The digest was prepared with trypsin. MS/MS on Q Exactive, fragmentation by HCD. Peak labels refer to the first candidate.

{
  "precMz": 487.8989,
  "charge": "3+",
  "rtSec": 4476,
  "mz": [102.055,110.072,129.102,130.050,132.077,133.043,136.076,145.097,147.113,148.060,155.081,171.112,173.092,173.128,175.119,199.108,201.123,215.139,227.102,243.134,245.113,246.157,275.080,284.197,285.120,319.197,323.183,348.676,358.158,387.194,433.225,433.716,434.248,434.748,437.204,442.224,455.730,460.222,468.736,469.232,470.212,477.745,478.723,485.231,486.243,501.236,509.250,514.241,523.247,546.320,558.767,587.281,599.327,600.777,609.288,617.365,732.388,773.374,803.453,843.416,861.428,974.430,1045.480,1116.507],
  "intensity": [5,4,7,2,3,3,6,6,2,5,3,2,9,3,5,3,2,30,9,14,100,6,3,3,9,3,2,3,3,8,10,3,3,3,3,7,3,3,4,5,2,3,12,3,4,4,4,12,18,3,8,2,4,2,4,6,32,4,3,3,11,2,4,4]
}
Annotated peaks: y1 +E 148.060; y2 +P 245.113; b3 +KGH 323.183; b4 +Y 486.243; b5 +L 599.327; b7++ +NC[+57.0215] 437.204; b9 +TA 1045.480; b9++ 523.247; b10 +A 1116.507; b10++ 558.767; b11++ +T 609.288; y1-H2O 130.050; y2-H2O 227.102; b6-NH3++ 348.676; b8-H2O++ 478.723; b9-H2O++ 514.241; b11-NH3++ 600.777; int(TA-CO) 145.097; int(TA-H2O) 155.081; int(TP-CO) 171.112; int(TA) 173.092; int(TP) 199.108; int(NC[+57.0215]) 275.080; imm. E 102.055; imm. H 110.072; imm. C(cam) 133.043; imm. Y 136.076
Putative peptide: KGHYLNC[+57.0215]TAATPE
Match confidence: 99%
PTMs: carbamidomethylation on C7 | Chemical formula: C62H96N18O21S | Precursor mass error: +2.1 ppm | Explained intensity: 52% | Backbone bonds with an ion: 8 of 12 | Observed mass: 1460.675 Da | Stretches of unproven order: K1-H3, N6-C7, T8-A9